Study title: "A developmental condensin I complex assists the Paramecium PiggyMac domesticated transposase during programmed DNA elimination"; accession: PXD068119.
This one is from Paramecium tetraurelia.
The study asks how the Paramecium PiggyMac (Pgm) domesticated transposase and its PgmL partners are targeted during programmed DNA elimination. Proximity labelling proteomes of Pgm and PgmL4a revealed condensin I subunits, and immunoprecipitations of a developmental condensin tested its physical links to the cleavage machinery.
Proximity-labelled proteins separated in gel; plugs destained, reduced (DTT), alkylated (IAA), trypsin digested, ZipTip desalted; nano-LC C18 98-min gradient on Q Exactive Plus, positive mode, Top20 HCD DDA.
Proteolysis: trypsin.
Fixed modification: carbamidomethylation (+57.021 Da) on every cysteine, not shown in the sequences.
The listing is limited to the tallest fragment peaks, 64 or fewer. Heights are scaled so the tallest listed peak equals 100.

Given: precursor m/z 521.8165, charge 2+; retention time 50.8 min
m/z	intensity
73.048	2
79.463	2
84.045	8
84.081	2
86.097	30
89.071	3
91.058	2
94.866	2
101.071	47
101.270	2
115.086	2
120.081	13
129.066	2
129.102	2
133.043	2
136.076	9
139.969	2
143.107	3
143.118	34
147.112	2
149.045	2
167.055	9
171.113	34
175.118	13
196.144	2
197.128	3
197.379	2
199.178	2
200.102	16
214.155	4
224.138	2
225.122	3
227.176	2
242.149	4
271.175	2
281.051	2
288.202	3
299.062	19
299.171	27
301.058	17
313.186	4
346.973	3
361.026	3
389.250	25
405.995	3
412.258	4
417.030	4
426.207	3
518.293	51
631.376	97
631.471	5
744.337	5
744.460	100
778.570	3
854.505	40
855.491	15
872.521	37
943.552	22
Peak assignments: 175.118 (y_1+), 288.202 (y_2+), 389.250 (y_3+), 518.293 (y_4+), 631.376 (y_5+), 744.460 (y_6+), 872.521 (y_7+), 943.552 (y_8+), 171.113 (b_2+), 299.171 (b_3+), 412.258 (b_4+), 854.505 (y_7-H2O+), 855.491 (y_7-NH3+), 143.118 (a_2+), 271.175 (a_3+), 199.178 (int(LL-CO)), 200.102 (int(AQ)), 214.155 (int(QL-CO)), 227.176 (int(LL)), 242.149 (int(QL)), 313.186 (int(AQL)), 84.045 (Imm-E-H2O), 86.097 (Imm-L/I), 101.071 (Imm-Q)
Likeliest peptide: VAQLLETLR (near certain)
Molecular formula: C46H83N13O14
Mass error: +0.2 ppm
Matched intensity: 82%
Precursor neutral mass: 1041.618 Da
Order not fixed by the main ion series: none